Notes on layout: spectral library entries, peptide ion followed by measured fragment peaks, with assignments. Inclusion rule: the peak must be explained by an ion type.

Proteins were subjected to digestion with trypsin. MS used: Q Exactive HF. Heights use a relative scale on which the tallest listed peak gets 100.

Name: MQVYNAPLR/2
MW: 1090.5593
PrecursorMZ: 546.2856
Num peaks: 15
86.10 35 Imm-L/I
101.07 7 Imm-Q
104.05 92 Imm-M
136.08 13 Imm-Y
175.12 28 y1
243.08 25 b2-NH3
260.11 100 b2
359.17 13 b3
368.23 7 y3-NH3
385.26 10 y3
456.29 10 y4
570.33 28 y5
733.40 73 y6
832.47 89 y7
943.49 13 y8-NH3
Confidence in the match: high, 99%

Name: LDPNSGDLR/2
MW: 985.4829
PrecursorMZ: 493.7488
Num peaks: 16
70.07 79 Imm-P
86.10 55 Imm-L/I
175.12 9 y1
201.12 22 a2
212.10 34 internal PN
229.12 19 b2
288.20 100 y2
370.69 9 y7-H2O 2+
371.18 28 y7-NH3 2+
379.69 81 y7 2+
460.25 6 y4
471.18 30 internal PNSGD
547.28 44 y5
644.30 6 y6-NH3
661.32 52 y6
758.38 52 y7
Confidence in the match: high, 99%

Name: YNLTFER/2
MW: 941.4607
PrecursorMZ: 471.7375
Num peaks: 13
84.05 13 Imm-E-H2O
86.10 60 Imm-L/I
102.06 10 Imm-E
120.08 5 Imm-F
136.08 100 Imm-Y
158.09 4 y1-NH3
175.12 16 y1
261.09 11 b2-NH3
278.11 21 b2
451.23 14 y3
552.28 31 y4
665.36 25 y5
779.40 6 y6
Confidence in the match: high, 99%

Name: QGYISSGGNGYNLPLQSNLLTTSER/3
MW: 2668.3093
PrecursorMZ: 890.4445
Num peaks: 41
183.15 17 internal LP-CO
186.09 4 b2
211.14 13 internal LP
339.20 15 internal PLQ
349.15 25 b3
391.19 11 y3
444.22 3 b4-H2O
445.21 3 b4-NH3
462.24 7 b4
492.24 13 y4
532.25 3 b5-NH3
549.27 3 b5
565.79 6 y10-H2O 2+
593.29 35 y5
671.36 3 y12-NH3 2+
676.31 3 b7-NH3
679.87 24 y12 2+
706.37 35 y6
736.42 3 y13 2+
819.47 13 y7
904.39 7 b10-NH3
921.41 7 b10
933.50 20 y8
1002.54 3 y9-H2O
1003.51 4 y9-NH3
1020.53 48 y9
1067.43 3 b11-NH3
1084.48 3 b11
1130.57 3 y10-H2O
1131.57 10 y10-NH3
1148.59 38 y10
1180.50 11 b12-H2O
1181.49 3 b12-NH3
1198.50 12 b12
1293.59 7 b13-H2O
1294.58 14 b13-NH3
1311.60 10 b13
1340.71 8 y12-H2O
1341.71 15 y12-NH3
1358.73 100 y12
1585.84 3 y14
Confidence in the match: high, 99%